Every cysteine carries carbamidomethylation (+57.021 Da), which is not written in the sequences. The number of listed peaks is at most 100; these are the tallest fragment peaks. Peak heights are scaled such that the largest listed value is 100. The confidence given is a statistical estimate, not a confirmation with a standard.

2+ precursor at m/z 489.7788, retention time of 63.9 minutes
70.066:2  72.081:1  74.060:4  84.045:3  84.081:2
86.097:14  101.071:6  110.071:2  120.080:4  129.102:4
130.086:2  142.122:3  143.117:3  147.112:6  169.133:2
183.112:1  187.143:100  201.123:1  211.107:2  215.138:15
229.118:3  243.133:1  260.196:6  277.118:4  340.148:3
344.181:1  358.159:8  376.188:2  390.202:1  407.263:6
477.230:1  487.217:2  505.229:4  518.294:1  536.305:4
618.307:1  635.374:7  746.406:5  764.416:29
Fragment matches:
| m/z | ion |
|---|---|
| 147.11 | y1+ |
| 260.20 | y2+ |
| 407.26 | y3+ |
| 536.31 | y4+ |
| 635.37 | y5+ |
| 764.42 | y6+ |
| 215.14 | b2+ |
| 344.18 | b3+ |
| 129.10 | y1-H2O+ |
| 130.09 | y1-NH3+ |
| 518.29 | y4-H2O+ |
| 746.41 | y6-H2O+ |
| 74.06 | a1+ |
| 187.14 | a2+ |
| 201.12 | int(EV-CO) |
| 211.11 | int(EV-H2O) |
| 229.12 | int(EV) |
| 243.13 | int(IE) |
| 277.12 | int(EF) |
| 340.15 | int(EVE-H2O) |
| 358.16 | int(EVE) |
| 376.19 | int(VEF) |
| 390.20 | int(EFL) |
| 505.23 | int(EVEF) |
| 72.08 | imm(V) |
| 84.05 | imm(E-H2O) |
| 84.08 | imm(K-NH3) |
| 86.10 | imm(L/I) |
| 120.08 | imm(F) |
Assignment: TIEVEFLK (firm, 99%)
Chemical formula: C46H75N9O14
Monoisotopic mass: 977.5433 Da
Error: -0.3 ppm
Intensity explained: 91%
Cleavages seen: 6 of 7
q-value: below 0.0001
Protein match: Uncharacterized protein (100679541, A0A7M7GDR0)
Observed mass: 977.543 Da

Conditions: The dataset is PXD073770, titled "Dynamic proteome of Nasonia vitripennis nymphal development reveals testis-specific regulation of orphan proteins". Sample source (organism): Nasonia vitripennis. Proteins were digested with trypsin. Spectra from Q Exactive HF.